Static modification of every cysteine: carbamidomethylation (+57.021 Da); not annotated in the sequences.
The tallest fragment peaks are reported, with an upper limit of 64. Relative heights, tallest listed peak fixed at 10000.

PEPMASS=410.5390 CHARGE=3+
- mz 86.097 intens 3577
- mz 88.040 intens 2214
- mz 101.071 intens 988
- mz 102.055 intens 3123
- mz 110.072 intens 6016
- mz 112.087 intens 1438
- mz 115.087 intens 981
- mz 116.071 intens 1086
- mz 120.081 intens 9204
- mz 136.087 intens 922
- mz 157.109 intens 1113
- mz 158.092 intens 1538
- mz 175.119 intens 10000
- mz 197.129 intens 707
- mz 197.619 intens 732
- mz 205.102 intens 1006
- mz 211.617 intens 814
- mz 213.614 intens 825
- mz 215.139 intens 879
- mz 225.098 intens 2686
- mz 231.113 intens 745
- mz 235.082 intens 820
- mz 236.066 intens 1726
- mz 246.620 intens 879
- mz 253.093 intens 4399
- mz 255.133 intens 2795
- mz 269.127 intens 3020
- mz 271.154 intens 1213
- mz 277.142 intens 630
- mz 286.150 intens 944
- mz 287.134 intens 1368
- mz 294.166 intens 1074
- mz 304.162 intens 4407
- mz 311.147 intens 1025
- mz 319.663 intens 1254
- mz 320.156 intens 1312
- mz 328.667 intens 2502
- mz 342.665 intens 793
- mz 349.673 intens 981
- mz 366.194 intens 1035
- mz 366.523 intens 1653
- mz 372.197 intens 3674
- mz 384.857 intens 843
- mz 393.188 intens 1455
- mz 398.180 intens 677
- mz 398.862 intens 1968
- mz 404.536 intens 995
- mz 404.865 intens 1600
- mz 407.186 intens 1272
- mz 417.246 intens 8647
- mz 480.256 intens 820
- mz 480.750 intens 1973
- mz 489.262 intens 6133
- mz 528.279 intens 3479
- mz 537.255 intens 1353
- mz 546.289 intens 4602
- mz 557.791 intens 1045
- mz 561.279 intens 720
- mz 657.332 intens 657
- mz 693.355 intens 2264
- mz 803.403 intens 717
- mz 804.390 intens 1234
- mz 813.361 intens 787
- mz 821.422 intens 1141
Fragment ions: 175.119 [y1 +R], 304.162 [y2 +E], 417.246 [y3 +I], 546.289 [y4 +E], 693.355 [y5 +F], 821.422 [y6 +Q], 489.262 [y7++ +R], 557.791 [y8++ +H], 372.197 [y8+++], 253.093 [b2 +DH], 205.102 [b3++ +R], 537.255 [b4 +Q], 269.127 [b4++], 342.665 [b5++ +F], 813.361 [b6 +E], 407.186 [b6++], 157.109 [y1-H2O], 158.092 [y1-NH3], 286.150 [y2-H2O], 287.134 [y2-NH3], 528.279 [y4-H2O], 803.403 [y6-H2O], 804.390 [y6-NH3], 480.256 [y7-H2O++], 480.750 [y7-NH3++], 235.082 [b2-H2O], 398.180 [b6-H2O++], 88.040 [a1], 225.098 [a2], 404.536 [p-H2O+++], 404.865 [p-NH3+++], 294.166 [int. HR], 561.279 [int. RQFE], 86.097 [immonium L/I], 101.071 [immonium Q], 102.055 [immonium E], 110.072 [immonium H], 112.087 [immonium R-NH3], 120.081 [immonium F]
Candidate sequences: {"DHRQFEIER": "confident, 99%"}
Modified residues: none
Elemental formula: C52H80N18O17
Mass error: +0.2 ppm
Matched intensity: 78%
Cleavages seen: 8 of 8
Source protein: Craniofacial development protein 1 (CFDP1, Q9UEE9)
Location: 282-290
Taxon: Homo sapiens
Precursor neutral mass: 1228.595 Da
Order not shown by the fragments: none

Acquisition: The sample material stems from Homo sapiens. The sample: method: Asp-N digestion; ptm analysed: phosphorylation. Fragmentation was carried out by HCD.